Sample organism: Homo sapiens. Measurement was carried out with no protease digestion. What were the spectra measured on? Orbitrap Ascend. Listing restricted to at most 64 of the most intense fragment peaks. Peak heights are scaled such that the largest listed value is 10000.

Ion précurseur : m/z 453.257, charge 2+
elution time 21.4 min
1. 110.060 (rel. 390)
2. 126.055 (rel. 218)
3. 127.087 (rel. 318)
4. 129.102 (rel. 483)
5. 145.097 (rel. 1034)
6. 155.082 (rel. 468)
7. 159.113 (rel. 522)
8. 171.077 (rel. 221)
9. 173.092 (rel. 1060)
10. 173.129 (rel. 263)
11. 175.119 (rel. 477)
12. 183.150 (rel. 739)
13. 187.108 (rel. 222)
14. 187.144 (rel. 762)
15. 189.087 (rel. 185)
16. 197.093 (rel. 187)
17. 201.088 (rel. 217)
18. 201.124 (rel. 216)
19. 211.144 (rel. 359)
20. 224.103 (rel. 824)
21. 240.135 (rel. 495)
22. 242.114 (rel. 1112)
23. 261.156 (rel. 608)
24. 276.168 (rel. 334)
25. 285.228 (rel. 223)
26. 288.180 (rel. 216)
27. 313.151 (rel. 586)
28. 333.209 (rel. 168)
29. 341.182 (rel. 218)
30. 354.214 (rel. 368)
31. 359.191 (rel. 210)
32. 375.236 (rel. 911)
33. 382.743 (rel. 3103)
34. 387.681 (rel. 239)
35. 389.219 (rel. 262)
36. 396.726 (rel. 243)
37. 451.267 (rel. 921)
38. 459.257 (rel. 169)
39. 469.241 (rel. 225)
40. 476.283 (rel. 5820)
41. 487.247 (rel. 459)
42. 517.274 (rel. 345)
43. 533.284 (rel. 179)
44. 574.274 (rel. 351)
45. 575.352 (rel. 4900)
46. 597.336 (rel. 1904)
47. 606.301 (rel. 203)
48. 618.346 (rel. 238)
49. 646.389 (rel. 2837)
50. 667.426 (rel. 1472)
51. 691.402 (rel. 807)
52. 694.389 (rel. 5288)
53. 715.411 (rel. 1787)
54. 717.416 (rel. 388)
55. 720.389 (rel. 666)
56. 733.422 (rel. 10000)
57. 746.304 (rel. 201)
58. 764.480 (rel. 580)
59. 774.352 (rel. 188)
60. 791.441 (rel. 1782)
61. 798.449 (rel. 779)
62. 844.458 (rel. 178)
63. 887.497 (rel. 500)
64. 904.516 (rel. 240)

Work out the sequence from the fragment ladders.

Precursor neutral mass is 904.499 Da (m/z 453.257, charge state 2+).

y ions in order from the C-terminus, measured from water plus a proton (19.018):
y1 175.119: +156.101 = R
y2 276.168: +101.049 = T
y3 375.236: +99.068 = V
y4 476.283: +101.047 = T
y5 575.352: +99.069 = V
y6 646.389: +71.037 = A
y7 733.422: +87.033 = S
MH+ minus the last y ion: 172.08 = a gap consistent with A + T

Putting the steps together: <gap 172.08>SAVTVTR. This is not a full sequence.

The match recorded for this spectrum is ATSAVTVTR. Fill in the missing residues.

- AT: calculated 172.085, observed 172.08
Whole peptide: calculated 904.498 Da, measured 904.499.

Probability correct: 99%
Annotation: 145.097 a2+; 155.082 b2-H2O+; 171.077 int(TS-H2O); 173.092 b2+; 173.129 int(VT-CO); 175.119 y1+; 189.087 int(TS); 201.124 int(VT); 242.114 b3-H2O+; 276.168 y2+; 288.180 y5++; 313.151 b4-H2O+; 359.191 int(TSAV); 375.236 y3+; 459.257 y4-NH3+; 476.283 y4+; 575.352 y5+; 646.389 y6+; 715.411 y7-H2O+; 733.422 y7+